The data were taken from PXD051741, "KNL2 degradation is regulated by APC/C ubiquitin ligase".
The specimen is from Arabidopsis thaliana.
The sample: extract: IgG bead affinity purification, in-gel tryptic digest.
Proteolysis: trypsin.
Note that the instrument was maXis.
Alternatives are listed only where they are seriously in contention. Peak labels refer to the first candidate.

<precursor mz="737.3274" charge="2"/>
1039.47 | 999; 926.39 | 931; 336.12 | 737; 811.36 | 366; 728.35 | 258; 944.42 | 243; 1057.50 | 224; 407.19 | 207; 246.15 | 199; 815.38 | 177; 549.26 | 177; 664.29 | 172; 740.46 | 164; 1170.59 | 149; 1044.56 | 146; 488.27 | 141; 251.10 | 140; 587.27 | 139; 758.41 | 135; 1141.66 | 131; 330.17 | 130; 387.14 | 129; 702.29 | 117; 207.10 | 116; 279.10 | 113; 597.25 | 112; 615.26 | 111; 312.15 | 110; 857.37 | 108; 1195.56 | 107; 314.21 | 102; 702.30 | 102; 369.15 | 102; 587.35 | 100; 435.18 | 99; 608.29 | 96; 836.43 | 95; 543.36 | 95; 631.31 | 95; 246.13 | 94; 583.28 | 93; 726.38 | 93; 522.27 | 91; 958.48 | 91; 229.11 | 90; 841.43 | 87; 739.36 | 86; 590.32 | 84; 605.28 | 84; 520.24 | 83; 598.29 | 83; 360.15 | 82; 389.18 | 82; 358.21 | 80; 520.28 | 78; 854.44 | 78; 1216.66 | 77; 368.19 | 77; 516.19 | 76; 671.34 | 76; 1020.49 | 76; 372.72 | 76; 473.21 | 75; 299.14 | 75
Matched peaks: 246.15 y(2); 549.26 y(5); 664.29 y(6); 811.36 y(7); 926.39 y(8); 1039.47 y(9); 520.24 y(9)²⁺; 1195.56 y(11); 598.29 y(11)²⁺; 279.10 b(2); 336.12 b(3); 435.18 b(4); 251.10 a(2); 407.19 a(4)
Best candidate: DYGVLDFDSTDAR - firm, 99%
Mods: none
Molecular formula: C63H92N16O25
Calculated mass: 1472.6420 Da
Mass error: -1.2 ppm
Share of listed intensity explained: 44%
Cleavages seen: 8 of 12
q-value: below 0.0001
Observed mass: 1472.640 Da
Order taken from the database: D1-Y2, S9-D11, A12-R13